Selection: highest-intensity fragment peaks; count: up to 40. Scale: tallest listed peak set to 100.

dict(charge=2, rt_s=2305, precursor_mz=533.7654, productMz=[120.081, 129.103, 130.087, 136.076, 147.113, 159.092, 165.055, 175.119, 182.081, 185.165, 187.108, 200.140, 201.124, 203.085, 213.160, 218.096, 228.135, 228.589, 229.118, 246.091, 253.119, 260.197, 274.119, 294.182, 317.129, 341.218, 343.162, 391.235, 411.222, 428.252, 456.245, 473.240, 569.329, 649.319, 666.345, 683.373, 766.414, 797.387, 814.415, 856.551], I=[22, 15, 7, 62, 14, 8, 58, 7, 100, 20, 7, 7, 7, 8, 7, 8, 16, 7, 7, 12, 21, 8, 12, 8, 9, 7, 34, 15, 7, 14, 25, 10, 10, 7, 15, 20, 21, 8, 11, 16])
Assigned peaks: 182.081: y1, 253.119: y2, 229.118: b2, 343.162: b3, 456.245: b4, 569.329: b5, 683.373: b6, 814.415: b7, 666.345: b6-NH3, 797.387: b7-NH3, 201.124: a2, 428.252: a4, 200.140: int. NL-CO, 203.085: int. MA, 218.096: int. NM-CO, 228.135: int. NL, 246.091: int. NM, 317.129: int. NMA, 341.218: int. NLL, 136.076: immonium Y
Putative peptide: LDNLLNMAY [firm, 99%]
PTMs: none; Elemental formula: C47H75N11O15S; Calculated mass: 1065.5165 Da; Mass error: -0.2 ppm; Explained intensity: 59%; Bond coverage: 7 of 8; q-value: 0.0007; Neutral mass: 1065.516 Da; Cleavage: one end was not made by the enzyme

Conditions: The sample was obtained from Homo sapiens. The study characterises the protein content of stress granules in a neural human cell model carrying wild-type FUS or the ALS-linked FUS P525L mutant. Stress granules induced by arsenite were immunoprecipitated through GFP-tagged G3BP1, with beads-only controls, in triplicate. Recorded for this sample: material: stress granule immunoprecipitate; genotype: FUS wild type; treatment: anti-GFP pull-down (GFP-G3BP1); stress: sodium arsenite 0.5 mM. Enzyme: trypsin. The mass spectrometer used was Orbitrap Exploris 480, with HCD as the fragmentation method.